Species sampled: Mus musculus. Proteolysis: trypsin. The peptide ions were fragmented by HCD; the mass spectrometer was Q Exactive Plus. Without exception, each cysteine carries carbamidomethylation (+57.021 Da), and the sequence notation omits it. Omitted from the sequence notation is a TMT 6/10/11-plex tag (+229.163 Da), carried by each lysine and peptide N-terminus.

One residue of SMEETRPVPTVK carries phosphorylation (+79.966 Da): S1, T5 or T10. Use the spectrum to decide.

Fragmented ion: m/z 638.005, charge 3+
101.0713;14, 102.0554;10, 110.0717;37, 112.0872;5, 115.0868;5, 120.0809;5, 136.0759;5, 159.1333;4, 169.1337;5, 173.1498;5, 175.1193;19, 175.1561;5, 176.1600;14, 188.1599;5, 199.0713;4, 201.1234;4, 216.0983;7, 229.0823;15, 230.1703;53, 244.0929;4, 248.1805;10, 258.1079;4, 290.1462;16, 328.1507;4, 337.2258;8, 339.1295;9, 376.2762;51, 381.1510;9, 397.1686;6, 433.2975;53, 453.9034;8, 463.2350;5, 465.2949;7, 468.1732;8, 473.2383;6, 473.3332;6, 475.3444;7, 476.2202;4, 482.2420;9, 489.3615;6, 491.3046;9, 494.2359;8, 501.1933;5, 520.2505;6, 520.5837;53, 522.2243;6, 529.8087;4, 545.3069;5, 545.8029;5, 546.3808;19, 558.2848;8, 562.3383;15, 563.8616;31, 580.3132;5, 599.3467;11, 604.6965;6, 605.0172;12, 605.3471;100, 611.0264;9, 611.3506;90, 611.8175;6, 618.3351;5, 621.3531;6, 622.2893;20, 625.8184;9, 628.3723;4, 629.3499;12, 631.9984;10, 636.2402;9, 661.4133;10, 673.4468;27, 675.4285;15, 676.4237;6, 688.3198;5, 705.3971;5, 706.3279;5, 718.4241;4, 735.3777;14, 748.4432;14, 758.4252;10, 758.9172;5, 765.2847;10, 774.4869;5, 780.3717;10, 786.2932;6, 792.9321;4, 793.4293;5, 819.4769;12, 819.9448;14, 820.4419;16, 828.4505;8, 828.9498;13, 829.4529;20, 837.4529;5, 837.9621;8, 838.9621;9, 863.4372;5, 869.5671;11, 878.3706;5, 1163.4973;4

It is on S1, making the peptide S(ph)MEETRPVPTVK. For b1+ at 397.1686, y8++ at 563.8616 and y11++ at 758.4252, S1 gives a match and placement on T5 gives none. Ion(s) y8++ at 563.8616, y4+ at 673.4468 and y6+ at 869.5671: match for S1, no match for T10.

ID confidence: 0.99
Marked peaks: 605.35 [parent-H3PO4+++] | 230.17 [intact tag] | 376.28 [y1+] | 563.86 [y8++] | 673.45 [y4+] | 869.57 [y6+] | 632.00 [parent-H2O+++] | 758.43 [y11++] | 102.06 [Imm-E] | 337.23 [y4++] | 475.34 [y2+] | 522.22 [b6++] | 473.24 [b6-H3PO4++] | 397.17 [b1+] | 786.29 [b4+] | 112.09 [Imm-R-NH3] | 688.32 [b4-H3PO4+]